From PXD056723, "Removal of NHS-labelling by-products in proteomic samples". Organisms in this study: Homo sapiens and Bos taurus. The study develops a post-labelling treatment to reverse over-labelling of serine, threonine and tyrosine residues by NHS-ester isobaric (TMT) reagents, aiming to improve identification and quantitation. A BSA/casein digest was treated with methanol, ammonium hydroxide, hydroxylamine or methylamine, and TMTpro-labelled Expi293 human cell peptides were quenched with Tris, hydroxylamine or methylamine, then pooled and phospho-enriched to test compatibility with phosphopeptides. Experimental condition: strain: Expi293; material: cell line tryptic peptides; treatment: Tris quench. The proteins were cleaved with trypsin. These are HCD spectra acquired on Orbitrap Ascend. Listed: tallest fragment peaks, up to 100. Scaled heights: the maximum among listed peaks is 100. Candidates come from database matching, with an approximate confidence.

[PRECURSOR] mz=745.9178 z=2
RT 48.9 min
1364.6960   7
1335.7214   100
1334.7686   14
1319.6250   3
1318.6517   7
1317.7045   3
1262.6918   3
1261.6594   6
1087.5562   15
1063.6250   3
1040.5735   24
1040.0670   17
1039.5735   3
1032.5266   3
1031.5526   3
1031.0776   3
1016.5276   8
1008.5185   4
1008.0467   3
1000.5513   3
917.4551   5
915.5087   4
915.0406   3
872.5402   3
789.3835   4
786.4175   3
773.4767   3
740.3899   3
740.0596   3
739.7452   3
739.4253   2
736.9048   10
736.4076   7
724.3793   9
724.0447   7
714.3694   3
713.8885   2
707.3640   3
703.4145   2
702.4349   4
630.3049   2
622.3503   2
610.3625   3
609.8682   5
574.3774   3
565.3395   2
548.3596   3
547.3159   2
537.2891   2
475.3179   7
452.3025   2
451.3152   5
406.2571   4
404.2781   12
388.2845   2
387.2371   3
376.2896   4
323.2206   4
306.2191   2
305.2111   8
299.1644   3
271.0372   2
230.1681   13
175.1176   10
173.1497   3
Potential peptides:
#1 (+304.21)-VAVQAVQAMNR (0.99)
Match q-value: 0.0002
Protein: Guanylate kinase (GUK1, Q16774)
Location: 86-96
Taxon: Homo sapiens
Precursor neutral mass: 1489.821 Da
Fragment matches: {"y1": 175.1176, "intact tag": 305.2111, "a1": 376.2896, "b1": 404.2781, "b2": 475.3179, "b3": 574.3774, "b4": 702.4349, "precursor-H2O(2+)": 736.9048, "b5": 773.4767, "y7": 789.3835, "b6": 872.5402, "y8": 917.4551, "y9": 1016.5276, "y10": 1087.5562}